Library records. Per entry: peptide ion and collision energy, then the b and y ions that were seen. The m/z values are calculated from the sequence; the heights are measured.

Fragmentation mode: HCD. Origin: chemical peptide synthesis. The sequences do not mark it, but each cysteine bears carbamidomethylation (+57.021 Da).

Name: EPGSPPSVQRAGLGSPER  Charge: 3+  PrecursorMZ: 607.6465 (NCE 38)
[175.119 193] = y1
[227.103 28] = b2
[401.214 38] = y3
[471.759 19] = y9++
[488.246 18] = y4
[535.789 39] = y10++
[545.268 55] = y5
[585.323 74] = y11++
[628.839 228] = y12++
[638.836 19] = b13++
[658.352 21] = y6
[677.365 800] = y13++
[715.373 54] = y7
[725.892 999] = y14++
[769.408 58] = y15++
[786.410 75] = y8
[797.918 206] = y16++
[846.445 15] = y17++
[1276.664 28] = b13

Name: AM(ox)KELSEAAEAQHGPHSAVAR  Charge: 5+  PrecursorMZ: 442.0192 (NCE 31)
[175.119 376] = y1
[219.080 176] = b2
[238.612 57] = b4++
[246.156 150] = y2
[295.154 33] = b5++
[311.167 61] = y9+++
[320.680 177] = y6++
[338.670 40] = b6++
[345.224 305] = y3
[347.175 73] = b3
[369.206 49] = y7++
[377.532 190] = y11+++
[397.717 396] = y8++
[416.262 321] = y4
[420.546 169] = y12+++
[444.225 551] = y13+++
[466.246 999] = y9++
[467.904 361] = y14+++
[476.217 231] = b4
[503.294 750] = y5
[510.918 36] = y15+++
[530.276 94] = y10++
[565.794 781] = y11++
[630.316 579] = y12++
[640.353 150] = y6
[665.834 536] = y13++
[676.333 71] = b6
[701.353 353] = y14++
[735.338 40] = b14++
[737.405 417] = y7
[794.427 795] = y8
[805.376 74] = b7
[931.486 172] = y9

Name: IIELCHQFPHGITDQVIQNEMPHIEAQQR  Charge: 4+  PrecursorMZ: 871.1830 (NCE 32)
[175.119 139] = y1
[227.175 367] = b2
[303.178 49] = y2
[356.218 255] = b3
[431.236 46] = y3
[441.233 231] = y7++
[469.302 54] = b4
[489.759 514] = y8++
[502.273 193] = y4
[555.280 117] = y9++
[597.294 43] = b15+++
[629.333 29] = b5
[631.316 357] = y5
[638.319 110] = b10++
[666.830 128] = b11++
[676.822 64] = y11++
[723.372 91] = b12++
[740.852 67] = y12++
[744.400 287] = y6
[766.392 61] = b6
[773.895 58] = b13++
[782.054 40] = y20+++
[791.727 48] = b20+++
[797.394 150] = y13++
[814.405 104] = y21+++
[831.409 162] = b14++
[835.407 40] = b21+++
[846.928 50] = y14++
[863.427 72] = y22+++
[881.459 191] = y7
[894.450 125] = b7
[895.438 292] = b15++
[910.957 58] = y15++
[944.972 342] = b16++
[951.800 69] = y24+++
[968.471 49] = y16++
[978.512 999] = y8
[1001.514 163] = b17++
[1005.143 67] = y25+++
[1018.995 139] = y17++
[1041.519 170] = b8
[1042.838 44] = y26+++
[1065.544 102] = b18++
[1075.537 47] = y18++
[1085.852 44] = y27+++
[1104.047 85] = y19++
[1109.552 192] = y9
[1122.565 45] = b19++
[1123.547 59] = y28+++
[1172.577 61] = y20++
[1187.086 74] = b20++
[1221.103 87] = y21++
[1238.595 109] = y10
[1294.637 47] = y22++
[1352.638 121] = y11
[1480.696 76] = y12
[1593.780 77] = y13

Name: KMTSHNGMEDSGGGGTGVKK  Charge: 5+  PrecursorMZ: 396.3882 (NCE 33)
[147.113 337] = y1
[216.134 76] = y7+++
[216.152 41] = y4++
[235.141 101] = y8+++
[254.149 33] = y9+++
[260.143 40] = b2
[266.676 199] = y5++
[275.208 405] = y2
[283.159 41] = y10+++
[293.144 77] = b5++
[295.187 277] = y6++
[323.698 606] = y7++
[350.166 201] = b6++
[352.208 858] = y8++
[374.276 75] = y3
[378.677 999] = b7++
[380.719 696] = y9++
[424.235 128] = y10++
[431.298 474] = y4
[444.197 338] = b8++
[508.718 297] = b9++
[532.345 214] = y5
[566.232 258] = b10++
[585.281 116] = b5
[589.367 252] = y6
[646.388 233] = y7
[699.324 23] = b6
[703.410 133] = y8
[756.346 50] = b7
[760.431 70] = y9
[887.386 25] = b8

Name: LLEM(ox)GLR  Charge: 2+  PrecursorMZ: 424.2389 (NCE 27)
[175.119 48] = y1
[227.175 243] = b2
[246.634 5] = y4++
[288.203 15] = y2
[311.155 34] = y5++
[345.224 120] = y3
[356.218 22] = b3
[367.697 133] = y6++
[492.260 189] = y4
[503.253 8] = b4
[560.275 3] = b5
[621.302 999] = y5
[734.387 333] = y6

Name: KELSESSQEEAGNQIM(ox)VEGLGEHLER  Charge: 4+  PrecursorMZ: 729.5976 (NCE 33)
[175.119 410] = y1
[258.145 118] = b2
[277.656 57] = y4++
[304.162 256] = y2
[304.163 256] = y8+++
[342.177 30] = y5++
[370.688 76] = y6++
[371.229 287] = b3
[380.200 81] = y10+++
[417.246 232] = y3
[455.741 171] = y8++
[458.261 132] = b4
[509.738 132] = b9++
[520.262 212] = y9++
[554.305 574] = y4
[569.796 205] = y10++
[587.304 390] = b5
[643.314 357] = y11++
[674.336 379] = b6
[683.347 170] = y5
[699.856 219] = y12++
[740.369 942] = y6
[759.339 79] = b14++
[761.368 332] = b7
[763.885 48] = y13++
[820.907 77] = y14++
[849.417 199] = y15++
[853.453 220] = y7
[871.410 130] = b24+++
[884.936 125] = y16++
[889.426 442] = b8
[910.474 999] = y8
[949.457 81] = y17++
[1018.469 359] = b9
[1039.517 841] = y9
[1138.585 516] = y10
[1147.511 173] = b10
[1218.548 62] = b11
[1275.570 59] = b12
[1285.620 264] = y11
[1398.705 98] = y12

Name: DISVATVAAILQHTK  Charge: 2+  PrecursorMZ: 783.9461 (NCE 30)
[147.113 109] = y1
[229.118 518] = b2
[248.160 124] = y2
[316.150 436] = b3
[385.219 206] = y3
[415.219 216] = b4
[486.256 234] = b5
[513.278 241] = y4
[541.322 113] = y10++
[587.304 128] = b6
[626.362 443] = y5
[626.375 443] = y12++
[669.891 129] = y13++
[739.446 334] = y6
[810.483 599] = y7
[881.520 999] = y8
[980.589 476] = y9
[1081.636 679] = y10
[1152.674 837] = y11
[1251.742 127] = y12
[1338.774 178] = y13